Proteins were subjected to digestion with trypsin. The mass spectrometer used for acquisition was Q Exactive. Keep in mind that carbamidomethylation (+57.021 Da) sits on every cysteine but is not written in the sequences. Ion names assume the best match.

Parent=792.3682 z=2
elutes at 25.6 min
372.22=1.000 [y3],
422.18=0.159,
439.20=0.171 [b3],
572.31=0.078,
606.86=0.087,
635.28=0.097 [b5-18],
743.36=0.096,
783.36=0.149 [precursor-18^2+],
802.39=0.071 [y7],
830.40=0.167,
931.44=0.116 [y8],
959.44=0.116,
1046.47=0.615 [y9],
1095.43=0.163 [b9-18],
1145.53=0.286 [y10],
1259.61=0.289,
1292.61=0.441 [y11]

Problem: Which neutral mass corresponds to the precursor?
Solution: The expression (m/z − 1.00728) × 2 evaluates to 1582.722 Da.

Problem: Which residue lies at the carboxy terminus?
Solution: Lysine (K)

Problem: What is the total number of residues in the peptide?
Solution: Its length is 13 residues.

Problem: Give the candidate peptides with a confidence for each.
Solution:
1. QYFVDEDDTVPQK (99%)

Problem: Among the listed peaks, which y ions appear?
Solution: y3, y7, y8, y9, y10 and y11.

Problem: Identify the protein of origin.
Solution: ATP-dependent 6-phosphofructokinase 1 (PFK1, Q9M0F9), residues 52 to 64 (not unique: other genes encoding it, 2).

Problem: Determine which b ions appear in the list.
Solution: b3.